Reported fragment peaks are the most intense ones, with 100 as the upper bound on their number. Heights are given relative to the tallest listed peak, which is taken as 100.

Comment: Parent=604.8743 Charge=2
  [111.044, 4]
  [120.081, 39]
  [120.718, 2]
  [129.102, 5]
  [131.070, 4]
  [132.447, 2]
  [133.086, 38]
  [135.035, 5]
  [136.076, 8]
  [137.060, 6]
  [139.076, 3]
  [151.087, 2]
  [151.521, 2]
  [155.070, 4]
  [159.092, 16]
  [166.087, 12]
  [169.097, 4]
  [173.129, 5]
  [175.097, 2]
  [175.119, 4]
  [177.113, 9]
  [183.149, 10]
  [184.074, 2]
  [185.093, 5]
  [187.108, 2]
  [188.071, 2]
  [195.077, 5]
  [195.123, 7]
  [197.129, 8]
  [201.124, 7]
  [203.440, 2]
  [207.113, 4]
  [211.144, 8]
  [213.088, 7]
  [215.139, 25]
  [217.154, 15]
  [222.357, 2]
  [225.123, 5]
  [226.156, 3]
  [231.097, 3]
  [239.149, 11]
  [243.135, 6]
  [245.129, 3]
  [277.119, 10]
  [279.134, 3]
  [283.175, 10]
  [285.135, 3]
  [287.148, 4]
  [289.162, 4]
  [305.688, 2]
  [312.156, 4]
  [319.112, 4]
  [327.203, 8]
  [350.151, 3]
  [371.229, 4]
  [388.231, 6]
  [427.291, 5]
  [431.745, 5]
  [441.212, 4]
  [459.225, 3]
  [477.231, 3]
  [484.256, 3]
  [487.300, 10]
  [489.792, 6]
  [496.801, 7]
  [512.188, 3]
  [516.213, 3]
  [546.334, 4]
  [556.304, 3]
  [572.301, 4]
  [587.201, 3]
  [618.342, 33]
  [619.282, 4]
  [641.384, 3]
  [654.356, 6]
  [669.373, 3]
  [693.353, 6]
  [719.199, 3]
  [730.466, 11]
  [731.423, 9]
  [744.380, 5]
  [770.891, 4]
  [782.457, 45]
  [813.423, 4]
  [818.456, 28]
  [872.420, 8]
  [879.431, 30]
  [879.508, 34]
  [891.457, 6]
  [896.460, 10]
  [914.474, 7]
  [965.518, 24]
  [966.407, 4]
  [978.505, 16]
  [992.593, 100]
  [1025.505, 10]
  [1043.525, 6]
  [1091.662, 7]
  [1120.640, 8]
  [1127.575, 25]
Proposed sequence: KPFQPALPLVV
Est. probability: 99%
Modifications: none | Monoisotopic mass: 1207.7329 Da | Precursor error: +1.0 ppm | Bonds covered: 6 of 10 | Organism: Homo sapiens | Observed mass: 1207.734 Da | Order taken from the database: K1-P2, F3-A6
Annotated peaks: 217.154 y2 | 427.291 y4 | 226.156 b2 | 669.373 b6 | 782.457 b7 | 879.508 b8 | 992.593 b9 | 496.801 b9^2 | 1091.662 b10 | 546.334 b10^2 | 484.256 b4-17 | 431.745 b8-17^2 | 120.081 imm(F)
Probable co-eluting peptide: ELFSLMVVNR, charge 2, m/z 604.33; its peaks: 175.119 y1 | 243.135 b2 | 289.162 y2 | 388.231 y3 | 477.231 b4 | 487.300 y4 | 618.342 y5 | 731.423 y6 | 818.456 y7 | 965.518 y8

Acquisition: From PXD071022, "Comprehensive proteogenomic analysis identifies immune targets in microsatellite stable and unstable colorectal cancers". Species: Homo sapiens. Conditions of this sample: material: primary tumor tissue (colon); clinical group: colorectal adenocarcinoma; extract: HLA class I peptides (W6/32 immunoprecipitation). Was there a digestion step? No, the peptides were measured without protease treatment. The measurements were made on Orbitrap Ascend.